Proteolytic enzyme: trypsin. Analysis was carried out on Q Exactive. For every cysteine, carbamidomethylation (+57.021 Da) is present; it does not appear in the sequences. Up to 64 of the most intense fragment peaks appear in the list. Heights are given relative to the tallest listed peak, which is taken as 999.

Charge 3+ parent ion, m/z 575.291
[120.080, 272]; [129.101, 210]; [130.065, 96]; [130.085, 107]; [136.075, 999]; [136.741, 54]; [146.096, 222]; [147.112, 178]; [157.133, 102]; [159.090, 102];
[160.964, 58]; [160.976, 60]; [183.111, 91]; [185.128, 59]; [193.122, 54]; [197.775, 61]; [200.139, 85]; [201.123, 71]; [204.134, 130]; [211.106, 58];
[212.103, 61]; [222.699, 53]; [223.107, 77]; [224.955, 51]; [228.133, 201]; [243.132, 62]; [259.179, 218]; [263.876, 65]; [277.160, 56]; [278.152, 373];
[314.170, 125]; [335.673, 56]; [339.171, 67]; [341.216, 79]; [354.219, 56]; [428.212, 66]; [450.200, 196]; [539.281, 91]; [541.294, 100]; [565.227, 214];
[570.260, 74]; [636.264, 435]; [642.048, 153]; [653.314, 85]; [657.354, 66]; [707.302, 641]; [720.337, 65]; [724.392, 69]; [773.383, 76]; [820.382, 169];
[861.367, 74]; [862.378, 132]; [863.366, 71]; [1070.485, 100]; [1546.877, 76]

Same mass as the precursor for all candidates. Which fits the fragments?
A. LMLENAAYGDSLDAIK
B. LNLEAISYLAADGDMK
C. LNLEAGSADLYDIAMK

B, which is LNLEAISYLAADGDMK. Count the b and y ions that match: 1 for A, 11 for B and 5 for C.

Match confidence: confident, 99%
Fragment matches: 136.075 [Imm-Y], 707.302 [y7], 636.264 [y6], 278.152 [y2], 565.227 [y5], 129.101 [y1-H2O], 228.133 [b2], 450.200 [y4], 147.112 [y1], 820.382 [y8], 314.170 [internal LEA], 130.085 [y1-NH3], 157.133 [internal AI-CO], 541.294 [b5], 1070.485 [y10], 183.111 [internal IS-H2O], 200.139 [a2], 341.216 [b3], 201.123 [internal IS], 428.212 [internal NLEA], 243.132 [internal LE], 185.128 [internal AI], 211.106 [b2-NH3]